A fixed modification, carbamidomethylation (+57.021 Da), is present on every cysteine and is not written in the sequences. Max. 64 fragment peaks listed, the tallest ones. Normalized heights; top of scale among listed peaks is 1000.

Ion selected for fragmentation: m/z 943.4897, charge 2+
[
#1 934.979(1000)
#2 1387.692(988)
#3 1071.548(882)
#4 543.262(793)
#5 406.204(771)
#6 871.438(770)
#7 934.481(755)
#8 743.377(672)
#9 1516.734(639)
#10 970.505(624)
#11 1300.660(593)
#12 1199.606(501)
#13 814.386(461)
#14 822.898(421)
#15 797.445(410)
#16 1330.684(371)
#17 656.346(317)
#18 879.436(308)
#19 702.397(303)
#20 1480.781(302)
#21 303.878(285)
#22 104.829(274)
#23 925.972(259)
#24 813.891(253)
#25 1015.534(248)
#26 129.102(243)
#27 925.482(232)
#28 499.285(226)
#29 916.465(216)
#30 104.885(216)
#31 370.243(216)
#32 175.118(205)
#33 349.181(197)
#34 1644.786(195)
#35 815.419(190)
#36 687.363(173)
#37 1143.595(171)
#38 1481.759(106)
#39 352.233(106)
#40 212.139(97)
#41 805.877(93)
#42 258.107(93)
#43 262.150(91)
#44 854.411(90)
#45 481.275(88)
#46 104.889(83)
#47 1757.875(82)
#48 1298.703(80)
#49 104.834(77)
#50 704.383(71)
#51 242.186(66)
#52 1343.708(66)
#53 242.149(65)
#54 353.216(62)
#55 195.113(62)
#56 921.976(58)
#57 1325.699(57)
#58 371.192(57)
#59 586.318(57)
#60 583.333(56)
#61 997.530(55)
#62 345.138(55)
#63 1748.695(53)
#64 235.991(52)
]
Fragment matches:
175.118  y1
262.150  y2
349.181  y3
406.204  y4
543.262  y5
656.346  y6
743.377  y7
871.438  y8
970.505  y9
1071.548  y10
1199.606  y11
1300.660  y12
1387.692  y13
1516.734  y14
1644.786  y15
822.898  y15^2+
1757.875  y16
879.436  y16^2+
242.186  b2
370.243  b3
499.285  b4
586.318  b5
687.363  b6
815.419  b7
916.465  b8
1015.534  b9
1143.595  b10
1343.708  b12
1480.781  b13
854.411  y8-NH3
813.891  y15-H2O^2+
814.386  y15-NH3^2+
352.233  b3-H2O
353.216  b3-NH3
481.275  b4-H2O
997.530  b9-H2O
1325.699  b12-H2O
934.481  prec-H2O^2+
934.979  prec-NH3^2+
242.149  LQ internal
258.107  QE internal
345.138  QES internal
371.192  LQE internal
Rank 1: KLQESTQTVQSLHGSSR [confident]
Modifications: none | Monoisotopic mass: 1884.9654 Da | Matched intensity: 80% | Bond coverage: 16 of 16 | From protein: Serine/threonine-protein kinase MRCK beta (CDC42BPB, Q9Y5S2) | Species: Homo sapiens | Precursor neutral mass: 1884.965 Da | Order not fixed by the main ion series: none

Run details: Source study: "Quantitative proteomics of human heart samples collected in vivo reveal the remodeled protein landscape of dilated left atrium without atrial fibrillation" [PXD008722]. Sample species: Homo sapiens. Conditions of this sample: material: right atrium biopsy; clinical group: mitral valve regurgitation; fraction: 9. Digestion protease: trypsin. Note that the data were acquired on Q Exactive with HCD fragmentation.